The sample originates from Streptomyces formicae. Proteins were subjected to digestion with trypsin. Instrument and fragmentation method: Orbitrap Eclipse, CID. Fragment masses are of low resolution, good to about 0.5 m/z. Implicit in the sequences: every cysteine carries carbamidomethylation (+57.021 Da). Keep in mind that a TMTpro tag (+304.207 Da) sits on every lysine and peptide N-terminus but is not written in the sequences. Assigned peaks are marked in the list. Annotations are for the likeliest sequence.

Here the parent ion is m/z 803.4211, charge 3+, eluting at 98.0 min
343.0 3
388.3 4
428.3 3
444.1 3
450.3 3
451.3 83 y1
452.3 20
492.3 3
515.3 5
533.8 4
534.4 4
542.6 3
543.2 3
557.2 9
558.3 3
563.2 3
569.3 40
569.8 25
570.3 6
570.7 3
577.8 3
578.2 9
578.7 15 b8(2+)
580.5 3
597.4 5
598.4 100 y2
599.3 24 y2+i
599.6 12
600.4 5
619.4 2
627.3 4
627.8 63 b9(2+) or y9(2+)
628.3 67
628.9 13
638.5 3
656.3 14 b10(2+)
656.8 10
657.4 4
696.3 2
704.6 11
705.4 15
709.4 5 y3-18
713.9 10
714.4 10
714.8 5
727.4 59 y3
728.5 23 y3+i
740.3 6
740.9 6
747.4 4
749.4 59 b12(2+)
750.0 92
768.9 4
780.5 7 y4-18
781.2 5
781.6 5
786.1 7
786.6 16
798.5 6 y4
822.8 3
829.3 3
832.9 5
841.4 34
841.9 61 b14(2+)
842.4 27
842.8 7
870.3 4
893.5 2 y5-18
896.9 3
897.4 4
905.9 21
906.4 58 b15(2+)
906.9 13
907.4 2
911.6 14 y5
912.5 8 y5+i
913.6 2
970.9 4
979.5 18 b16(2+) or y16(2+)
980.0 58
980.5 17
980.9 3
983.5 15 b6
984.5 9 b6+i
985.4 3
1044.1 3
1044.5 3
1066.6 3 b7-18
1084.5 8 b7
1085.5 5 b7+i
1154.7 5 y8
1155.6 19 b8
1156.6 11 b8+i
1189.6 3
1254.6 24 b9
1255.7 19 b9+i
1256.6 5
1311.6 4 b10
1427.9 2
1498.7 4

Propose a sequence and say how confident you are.
M[+15.9949]SDDTLTAVGDAIAEFK
ID confidence: 99%

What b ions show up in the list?
b6, b7, b8, b9, b10, b12, b14 and b15.

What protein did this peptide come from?
ATP synthase subunit alpha (atpA, A0A291QG55), residues 493 to 509.

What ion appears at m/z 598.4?
Assignment for m/z 598.4: y2, i.e. the last 2 residues (FK), charge 1+.